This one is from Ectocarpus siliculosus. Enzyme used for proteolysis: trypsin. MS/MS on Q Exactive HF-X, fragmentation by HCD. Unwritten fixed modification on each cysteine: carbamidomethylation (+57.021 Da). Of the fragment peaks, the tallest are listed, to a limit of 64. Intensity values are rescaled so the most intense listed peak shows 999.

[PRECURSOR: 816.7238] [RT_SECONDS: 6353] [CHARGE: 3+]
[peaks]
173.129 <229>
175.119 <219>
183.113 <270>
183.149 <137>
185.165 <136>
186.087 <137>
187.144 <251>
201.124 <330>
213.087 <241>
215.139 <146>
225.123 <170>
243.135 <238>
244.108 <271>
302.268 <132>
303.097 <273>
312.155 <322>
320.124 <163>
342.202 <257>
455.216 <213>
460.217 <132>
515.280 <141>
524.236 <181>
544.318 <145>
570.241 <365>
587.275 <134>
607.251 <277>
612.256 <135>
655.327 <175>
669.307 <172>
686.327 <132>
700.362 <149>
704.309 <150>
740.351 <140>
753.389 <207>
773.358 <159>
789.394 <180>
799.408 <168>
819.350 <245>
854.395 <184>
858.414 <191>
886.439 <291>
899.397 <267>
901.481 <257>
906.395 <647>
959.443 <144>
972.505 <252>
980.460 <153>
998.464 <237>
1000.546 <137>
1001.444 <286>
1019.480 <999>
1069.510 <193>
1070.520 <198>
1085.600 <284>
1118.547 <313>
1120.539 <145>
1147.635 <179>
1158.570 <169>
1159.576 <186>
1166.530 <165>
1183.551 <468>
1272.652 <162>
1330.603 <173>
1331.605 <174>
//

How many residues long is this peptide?
Its length is 22 residues.

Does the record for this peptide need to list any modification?
No, there is none to report.

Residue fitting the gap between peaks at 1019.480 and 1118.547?
The interval measures 99.067 and matches valine (V), residue mass 99.068.

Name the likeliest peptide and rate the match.
LSEPDIEDVANFVLSKADQGWD
Probability: 0.99

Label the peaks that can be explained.
173.129 = a2 | 183.113 = b2-H2O | 201.124 = b2 | 312.155 = b3-H2O | 320.124 = y2 | 455.216 = int. EPDI | 524.236 = b5-H2O | 570.241 = int. PDIED | 655.327 = b6 | 669.307 = int. PDIEDV | 819.350 = y7 | 899.397 = b8 | 906.395 = y8 | 980.460 = b9-H2O | 998.464 = b9 | 1019.480 = y9 | 1069.510 = b10 | 1070.520 = b10 M+1 | 1118.547 = y10 | 1166.530 = b11-NH3 | 1183.551 = b11 | 1330.603 = b12 | 1331.605 = b12 M+1

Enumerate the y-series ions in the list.
y2, y7, y8, y9 and y10.

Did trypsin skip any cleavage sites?
Missed cleavages: 1; C-terminal to K16.

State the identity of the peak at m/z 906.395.
m/z 906.395 is identified as y8, representing the last 8 residues (SKADQGWD), charge 1+.